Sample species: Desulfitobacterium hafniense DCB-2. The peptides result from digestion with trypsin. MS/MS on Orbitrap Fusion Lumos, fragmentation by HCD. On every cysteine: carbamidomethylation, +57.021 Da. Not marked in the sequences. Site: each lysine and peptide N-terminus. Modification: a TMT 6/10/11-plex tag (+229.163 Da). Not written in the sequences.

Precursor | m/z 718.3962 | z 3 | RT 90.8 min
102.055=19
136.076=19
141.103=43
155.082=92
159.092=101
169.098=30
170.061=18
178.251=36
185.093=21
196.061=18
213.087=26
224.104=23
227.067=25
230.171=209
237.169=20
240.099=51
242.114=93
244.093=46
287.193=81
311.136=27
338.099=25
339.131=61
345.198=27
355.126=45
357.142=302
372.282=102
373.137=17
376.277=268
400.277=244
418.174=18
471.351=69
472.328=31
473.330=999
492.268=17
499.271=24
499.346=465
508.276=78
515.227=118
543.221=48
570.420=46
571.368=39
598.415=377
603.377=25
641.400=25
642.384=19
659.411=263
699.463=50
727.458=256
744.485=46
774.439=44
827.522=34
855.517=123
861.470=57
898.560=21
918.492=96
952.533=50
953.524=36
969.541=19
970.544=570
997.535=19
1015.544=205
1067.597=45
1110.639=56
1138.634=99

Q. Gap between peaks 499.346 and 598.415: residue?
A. A difference of 99.069 is observed; it matches valine (V), residue mass 99.068.

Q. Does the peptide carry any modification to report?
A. None to report.

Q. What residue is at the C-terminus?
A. Lysine (K).

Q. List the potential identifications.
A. GIVVEQDPAPGSDWPK (prob. 99%)

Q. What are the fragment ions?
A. immonium E = 102.055 | int(PA-28) = 141.103 | int(PG) = 155.082 | immonium W = 159.092 | int(PA) = 169.098 | int(DP-28) = 185.093 | int(DP) = 213.087 | int(PGS-18) = 224.104 | cleaved tag = 230.171 | y2^2+ = 237.169 | int(PGS) = 242.114 | int(QD) = 244.093 | b1 = 287.193 | int(EQD-18) = 355.126 | int(PGSD) = 357.142 | a2 = 372.282 | int(EQD) = 373.137 | y1 = 376.277 | b2 = 400.277 | a3 = 471.351 | y2 = 473.330 | y7-18^2+ = 499.271 | b3 = 499.346 | y7^2+ = 508.276 | int(PGSDW) = 543.221 | a4 = 570.420 | b4 = 598.415 | y3-18 = 641.400 | y3-17 = 642.384 | y3 = 659.411 | a5 = 699.463 | b5 = 727.458 | y4 = 774.439 | a6 = 827.522 | b6 = 855.517 | y5 = 861.470 | y6 = 918.492 | b7-18 = 952.533 | b7-17 = 953.524 | b7 = 970.544 | y7-18 = 997.535 | y7 = 1015.544 | b8 = 1067.597 | a9 = 1110.639 | b9 = 1138.634

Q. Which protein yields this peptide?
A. non-specific serine/threonine protein kinase (Dhaf_3844, B8FS72), residues 461 to 476.